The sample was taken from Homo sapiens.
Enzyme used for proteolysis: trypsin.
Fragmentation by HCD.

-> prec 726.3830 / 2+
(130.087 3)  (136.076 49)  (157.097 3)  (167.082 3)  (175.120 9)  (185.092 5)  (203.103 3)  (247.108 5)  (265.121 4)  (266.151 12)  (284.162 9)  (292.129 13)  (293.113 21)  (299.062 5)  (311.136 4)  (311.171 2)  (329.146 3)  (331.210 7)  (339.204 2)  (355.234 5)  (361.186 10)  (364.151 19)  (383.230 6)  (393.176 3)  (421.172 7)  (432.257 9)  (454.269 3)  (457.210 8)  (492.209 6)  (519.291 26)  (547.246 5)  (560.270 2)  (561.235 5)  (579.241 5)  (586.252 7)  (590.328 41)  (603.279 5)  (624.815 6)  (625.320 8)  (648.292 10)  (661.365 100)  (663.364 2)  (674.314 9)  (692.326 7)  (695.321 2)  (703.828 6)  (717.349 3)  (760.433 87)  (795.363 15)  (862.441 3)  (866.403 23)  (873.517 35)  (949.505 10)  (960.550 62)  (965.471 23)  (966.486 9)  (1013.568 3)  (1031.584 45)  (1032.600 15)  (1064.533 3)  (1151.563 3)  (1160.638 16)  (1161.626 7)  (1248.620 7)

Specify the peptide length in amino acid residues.
A total of 15 residues.

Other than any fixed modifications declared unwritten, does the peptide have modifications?
No modifications to list.

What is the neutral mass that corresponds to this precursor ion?
1450.751 Da [(m/z − 1.00728) × 2].

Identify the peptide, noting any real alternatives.
GAYEASLVAASTGVR
Confidence: 0.99
Also possible: none in contention

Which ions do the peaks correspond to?
  661.365 y7
  760.433 y8
  960.550 y10
  136.076 Imm-Y
  1031.584 y11
  590.328 y6
  873.517 y9
  519.291 y5
  293.113 internal YE
  364.151 internal AYE
  1160.638 y12
  292.129 b3
  432.257 y4
  175.120 y1
  674.314 b7-H2O
  421.172 b4
  331.210 y3
  692.326 b7
  492.209 b5
  579.241 b6
  561.235 b6-H2O
  355.234 internal LVAA
  265.121 internal YE-CO
  157.097 internal GV
  393.176 a4
  1013.568 y11-H2O
  862.441 b9

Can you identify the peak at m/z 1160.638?
m/z 1160.638: y12, the last 12 residues (EASLVAASTGVR), charge 1+.

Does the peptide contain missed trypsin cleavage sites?
None were missed.

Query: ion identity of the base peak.
The peak at m/z 661.365 is y7: the last 7 residues (AASTGVR), charge 1+.